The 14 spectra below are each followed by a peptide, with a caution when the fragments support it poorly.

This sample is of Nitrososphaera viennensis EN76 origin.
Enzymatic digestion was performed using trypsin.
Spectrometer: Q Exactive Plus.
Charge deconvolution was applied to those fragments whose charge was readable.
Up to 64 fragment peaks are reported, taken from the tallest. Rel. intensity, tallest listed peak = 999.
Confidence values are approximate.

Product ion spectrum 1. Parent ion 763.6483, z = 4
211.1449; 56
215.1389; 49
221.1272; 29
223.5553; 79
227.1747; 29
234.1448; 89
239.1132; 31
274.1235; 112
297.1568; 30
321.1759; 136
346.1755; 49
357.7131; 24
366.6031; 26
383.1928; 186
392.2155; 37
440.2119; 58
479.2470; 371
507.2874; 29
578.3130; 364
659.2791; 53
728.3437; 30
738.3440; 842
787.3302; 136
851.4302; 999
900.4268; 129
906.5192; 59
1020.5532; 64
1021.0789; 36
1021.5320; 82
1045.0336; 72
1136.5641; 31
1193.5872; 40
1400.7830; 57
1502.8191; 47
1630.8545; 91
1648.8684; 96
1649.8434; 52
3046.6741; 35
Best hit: YSITEHDKVTLLTFPLGDGILC[+57.0215]VSASSK, probable, 90%
Peaks accounted for: y2 at 234.14; y3 at 321.18; y4 at 392.22; y5 at 479.25; y6 at 578.31; y7 at 738.34; y8 at 851.43; y10 at 1021.53; y11 at 1136.56; y12 at 1193.59; b14 at 1648.87; b3-H2O at 346.18; b14-H2O at 1630.85; int(PL) at 211.14; int(IT) at 215.14; int(LL) at 227.17; int(LC[+57.0215]) at 274.12; int(PLGD) at 383.19; int(PLGDG) at 440.21

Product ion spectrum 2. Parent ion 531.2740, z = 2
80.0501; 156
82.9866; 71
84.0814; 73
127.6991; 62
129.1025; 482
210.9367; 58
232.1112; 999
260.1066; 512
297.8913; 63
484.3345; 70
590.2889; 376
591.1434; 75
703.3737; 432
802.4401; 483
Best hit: C[+57.0215]VVITGAGER, probable, 90%
Peaks accounted for: y6 at 590.29; y7 at 703.37; y8 at 802.44; b2 at 260.11; a2 at 232.11

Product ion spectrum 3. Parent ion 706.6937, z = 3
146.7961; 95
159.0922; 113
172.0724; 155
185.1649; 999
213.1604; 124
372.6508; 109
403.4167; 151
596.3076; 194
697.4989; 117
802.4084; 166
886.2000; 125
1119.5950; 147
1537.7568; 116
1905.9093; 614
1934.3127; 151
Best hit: VLNGMWQVAGGHGRIEHEK, uncertain, 60%
Peaks accounted for: y14^2 at 802.41; y17 at 1905.91; b2 at 213.16; a2 at 185.16; int(NG) at 172.07; Imm-W at 159.09

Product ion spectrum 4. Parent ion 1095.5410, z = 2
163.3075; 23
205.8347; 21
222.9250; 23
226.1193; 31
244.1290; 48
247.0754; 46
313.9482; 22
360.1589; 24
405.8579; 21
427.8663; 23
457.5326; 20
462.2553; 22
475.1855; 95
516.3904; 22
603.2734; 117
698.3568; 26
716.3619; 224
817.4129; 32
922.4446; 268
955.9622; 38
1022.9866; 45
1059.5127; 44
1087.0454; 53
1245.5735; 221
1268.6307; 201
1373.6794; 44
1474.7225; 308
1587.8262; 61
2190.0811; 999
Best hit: MDIDKITKGEHPEFSTVDK, secure, 99%
Peaks accounted for: y4 at 462.26; y8 at 922.44; y9 at 1059.51; y11 at 1245.57; y12 at 1373.68; y13 at 1474.72; b2 at 247.08; b3 at 360.16; b4 at 475.19; b5 at 603.27; b6 at 716.36; b7 at 817.41; b11 at 1268.63; y2-H2O at 244.13; b6-H2O at 698.36; b17-H2O^2 at 955.96; precursor at 2190.08

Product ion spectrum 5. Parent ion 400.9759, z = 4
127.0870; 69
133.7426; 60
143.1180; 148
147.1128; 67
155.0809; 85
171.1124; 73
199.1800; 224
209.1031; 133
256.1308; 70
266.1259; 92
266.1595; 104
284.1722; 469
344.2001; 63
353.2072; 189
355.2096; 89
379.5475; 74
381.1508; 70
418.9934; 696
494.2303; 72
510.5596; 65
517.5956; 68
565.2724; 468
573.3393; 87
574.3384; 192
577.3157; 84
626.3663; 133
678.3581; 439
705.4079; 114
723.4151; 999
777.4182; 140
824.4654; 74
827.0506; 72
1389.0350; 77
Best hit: LGAHDIAVTPGTLAHK, secure, 98%
Peaks accounted for: y1 at 147.11; y2 at 284.17; y3 at 355.21; y6 at 626.37; y7 at 723.42; y8 at 824.47; b2 at 171.11; b5 at 494.23; b7 at 678.36; b8 at 777.42; y2-H2O at 266.16; y7-H2O at 705.41; y7-H2O^2 at 353.21; a2 at 143.12; int(PG-CO) at 127.09; int(PG) at 155.08; int(AH) at 209.10; int(TPG) at 256.13; int(GAH) at 266.13; int(GAHD) at 381.15

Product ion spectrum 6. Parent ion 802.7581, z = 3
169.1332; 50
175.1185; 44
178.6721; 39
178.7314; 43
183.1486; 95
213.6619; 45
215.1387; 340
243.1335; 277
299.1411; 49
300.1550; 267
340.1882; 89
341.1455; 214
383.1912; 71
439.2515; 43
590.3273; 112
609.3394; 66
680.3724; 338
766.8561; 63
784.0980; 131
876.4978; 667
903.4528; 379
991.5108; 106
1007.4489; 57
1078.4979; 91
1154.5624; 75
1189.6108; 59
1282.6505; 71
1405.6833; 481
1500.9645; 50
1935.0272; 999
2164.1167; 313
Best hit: IEGATPLEVTLKNHPTDASLGSR, probable, 90%
Peaks accounted for: y1 at 175.12; y6 at 590.33; y9 at 903.45; y11 at 1154.56; y12 at 1282.65; y18 at 1935.03; y21 at 2164.12; b2 at 243.13; b3 at 300.16; a2 at 215.14; int(PLE) at 340.19; int(PLEV) at 439.25

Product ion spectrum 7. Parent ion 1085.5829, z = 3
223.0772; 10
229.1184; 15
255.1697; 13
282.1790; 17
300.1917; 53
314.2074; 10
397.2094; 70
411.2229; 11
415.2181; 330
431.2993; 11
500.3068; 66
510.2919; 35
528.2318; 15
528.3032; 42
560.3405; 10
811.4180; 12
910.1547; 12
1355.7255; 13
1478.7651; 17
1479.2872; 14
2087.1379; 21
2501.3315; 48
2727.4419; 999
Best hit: SVLDIPESVDLAVVAAPSRFTPAVMEEVGKK, uncertain, 60%
Peaks accounted for: y4 at 431.30; y5 at 560.34; y20 at 2087.14; y24 at 2501.33; y26 at 2727.44; b3 at 300.19; b4 at 415.22; b5 at 528.30; b3-H2O at 282.18; b4-H2O at 397.21; b5-H2O at 510.29; a5 at 500.31; int(LD) at 229.12; int(PESVD) at 528.23

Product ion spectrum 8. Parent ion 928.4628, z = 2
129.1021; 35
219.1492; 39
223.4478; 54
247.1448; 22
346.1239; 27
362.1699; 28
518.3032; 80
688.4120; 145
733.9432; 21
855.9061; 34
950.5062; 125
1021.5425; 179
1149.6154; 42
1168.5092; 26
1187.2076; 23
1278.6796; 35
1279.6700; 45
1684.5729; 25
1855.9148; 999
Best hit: VFDSEEKAFDAVSQRK, secure, 99%
Peaks accounted for: y4 at 518.30; y6 at 688.41; y8 at 950.51; y9 at 1021.54; y11 at 1278.68; b2 at 247.14; b3 at 362.17; b10 at 1168.51; y1-H2O at 129.10; a2 at 219.15; precursor at 1855.91; int(SEE) at 346.12

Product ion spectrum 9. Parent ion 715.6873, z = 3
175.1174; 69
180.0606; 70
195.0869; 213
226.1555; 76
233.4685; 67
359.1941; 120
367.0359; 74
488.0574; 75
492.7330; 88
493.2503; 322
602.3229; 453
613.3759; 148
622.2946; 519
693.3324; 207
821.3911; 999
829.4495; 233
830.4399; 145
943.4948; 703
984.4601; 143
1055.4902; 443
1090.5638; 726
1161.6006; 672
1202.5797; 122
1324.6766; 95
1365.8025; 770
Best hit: HGANLEAQYAFNNISRPDK, secure, 99%
Peaks accounted for: y3 at 359.19; y5 at 602.32; y7 at 829.45; y8 at 943.49; y9 at 1090.56; y10 at 1161.60; y11 at 1324.68; b2 at 195.09; b5 at 493.25; b6 at 622.29; b7 at 693.33; b8 at 821.39; b9 at 984.46; b9^2 at 492.73; b10 at 1055.49; b11 at 1202.58

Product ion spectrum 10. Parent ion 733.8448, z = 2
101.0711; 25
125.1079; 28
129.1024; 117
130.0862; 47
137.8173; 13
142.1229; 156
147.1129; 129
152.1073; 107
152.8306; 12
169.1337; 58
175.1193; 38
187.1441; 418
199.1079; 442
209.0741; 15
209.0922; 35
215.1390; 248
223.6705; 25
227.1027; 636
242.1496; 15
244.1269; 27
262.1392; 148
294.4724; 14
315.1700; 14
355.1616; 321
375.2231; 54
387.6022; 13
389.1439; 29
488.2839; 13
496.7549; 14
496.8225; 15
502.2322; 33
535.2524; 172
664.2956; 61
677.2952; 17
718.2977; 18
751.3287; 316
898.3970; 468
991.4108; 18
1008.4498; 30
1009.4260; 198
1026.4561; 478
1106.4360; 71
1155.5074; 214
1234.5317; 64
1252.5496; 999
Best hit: LTPEQFSEC[+57.0215]LDK, secure, 99%
Peaks accounted for: y1 at 147.11; y2 at 262.14; y3 at 375.22; y4 at 535.25; y5 at 664.30; y6 at 751.33; y7 at 898.40; y8 at 1026.46; y9 at 1155.51; y10 at 1252.55; b2 at 215.14; y1-H2O at 129.10; y1-NH3 at 130.09; y2-H2O at 244.13; y8-H2O at 1008.45; y8-NH3 at 1009.43; y10-H2O at 1234.53; a2 at 187.14; int(TP) at 199.11; int(PE-H2O) at 209.09; int(PE) at 227.10; int(PEQ) at 355.16; int(PEQF) at 502.23; Imm-Q at 101.07

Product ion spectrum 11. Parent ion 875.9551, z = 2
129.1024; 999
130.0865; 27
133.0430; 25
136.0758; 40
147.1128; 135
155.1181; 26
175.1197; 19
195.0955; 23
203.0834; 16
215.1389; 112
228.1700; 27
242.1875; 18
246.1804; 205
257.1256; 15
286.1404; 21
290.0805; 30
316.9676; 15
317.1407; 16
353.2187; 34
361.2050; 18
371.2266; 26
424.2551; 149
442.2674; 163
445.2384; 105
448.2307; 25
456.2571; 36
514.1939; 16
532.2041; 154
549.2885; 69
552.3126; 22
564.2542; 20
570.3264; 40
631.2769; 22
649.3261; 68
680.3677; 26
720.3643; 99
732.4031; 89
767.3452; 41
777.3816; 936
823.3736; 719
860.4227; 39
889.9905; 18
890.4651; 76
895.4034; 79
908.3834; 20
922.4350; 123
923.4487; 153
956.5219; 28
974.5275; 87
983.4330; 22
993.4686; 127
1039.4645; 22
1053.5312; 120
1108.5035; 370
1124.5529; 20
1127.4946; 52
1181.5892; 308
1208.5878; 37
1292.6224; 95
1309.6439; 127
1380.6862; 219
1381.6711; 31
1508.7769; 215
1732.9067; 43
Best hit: ELKAQGAYIPMSTDVK, secure, 99%
Peaks accounted for: y1 at 147.11; y2 at 246.18; y3 at 361.21; y5 at 549.29; y7 at 777.38; y8 at 890.47; y9 at 1053.53; y10 at 1124.55; y11 at 1181.59; y12 at 1309.64; y13 at 1380.69; y14 at 1508.78; b3 at 371.23; b4 at 442.27; b5 at 570.33; b9 at 974.53; y1-H2O at 129.10; y1-NH3 at 130.09; y2-H2O at 228.17; y12-NH3 at 1292.62; b3-H2O at 353.22; b4-H2O at 424.26; b5-H2O at 552.31; b7-H2O at 680.37; b9-H2O at 956.52; a2 at 215.14; int(LK) at 242.19; int(AQG) at 257.13; int(PMSTD) at 532.20; int(PMSTDV) at 631.28; Imm-Y at 136.08

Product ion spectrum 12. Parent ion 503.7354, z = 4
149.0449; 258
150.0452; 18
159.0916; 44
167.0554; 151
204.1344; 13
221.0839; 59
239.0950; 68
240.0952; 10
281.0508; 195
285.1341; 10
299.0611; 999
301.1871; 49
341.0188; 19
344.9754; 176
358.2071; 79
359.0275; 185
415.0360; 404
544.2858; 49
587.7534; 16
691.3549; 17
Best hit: INHSDGEHFHFFWGPGK, probable, 90%
Peaks accounted for: y2 at 204.13; y3 at 301.19; y4 at 358.21; y5 at 544.29; y6 at 691.35; b10^2 at 587.75; Imm-W at 159.09

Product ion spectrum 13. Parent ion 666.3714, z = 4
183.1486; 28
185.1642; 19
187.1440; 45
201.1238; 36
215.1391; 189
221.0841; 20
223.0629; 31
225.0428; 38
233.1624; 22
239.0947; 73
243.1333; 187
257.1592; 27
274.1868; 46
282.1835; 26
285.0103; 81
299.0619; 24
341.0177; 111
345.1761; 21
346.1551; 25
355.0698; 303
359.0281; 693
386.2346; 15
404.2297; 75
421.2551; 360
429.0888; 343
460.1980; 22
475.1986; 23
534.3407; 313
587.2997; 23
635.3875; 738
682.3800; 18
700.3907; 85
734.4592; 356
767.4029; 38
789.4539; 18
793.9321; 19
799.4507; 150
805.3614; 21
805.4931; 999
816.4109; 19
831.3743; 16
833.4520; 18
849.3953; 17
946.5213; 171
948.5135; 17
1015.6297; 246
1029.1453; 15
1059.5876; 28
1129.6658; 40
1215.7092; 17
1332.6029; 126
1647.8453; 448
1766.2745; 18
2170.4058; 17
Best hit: IETDKLVFIEGC[+57.0215]KNPLAVTIFVR, secure, 99%
Peaks accounted for: y2 at 274.19; y3 at 421.26; y4 at 534.34; y5 at 635.39; y6 at 734.46; y7 at 805.49; y9 at 1015.63; y10 at 1129.67; b2 at 243.13; b5 at 587.30; b6 at 700.39; b7 at 799.45; b8 at 946.52; b13^2 at 767.40; b14 at 1647.85; y2-NH3 at 257.16; y3-NH3 at 404.23; y14-NH3^2 at 793.93; b6-H2O at 682.38; a2 at 215.14; int(VT) at 201.12; int(PLA) at 282.18; int(TDK) at 345.18; int(GC[+57.0215]K) at 346.16; int(GC[+57.0215]KN) at 460.20; int(EGC[+57.0215]K) at 475.20

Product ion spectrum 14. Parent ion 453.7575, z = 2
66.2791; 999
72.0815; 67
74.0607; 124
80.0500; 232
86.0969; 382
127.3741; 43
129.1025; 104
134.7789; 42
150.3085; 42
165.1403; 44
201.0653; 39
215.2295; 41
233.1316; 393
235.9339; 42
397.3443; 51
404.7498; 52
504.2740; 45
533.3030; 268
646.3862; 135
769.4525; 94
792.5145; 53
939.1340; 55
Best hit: M[+15.9949]ILSTGIR, probable, 90%
Peaks accounted for: y5 at 533.30; y6 at 646.39; a2 at 233.13; Imm-T at 74.06; Imm-L/I at 86.10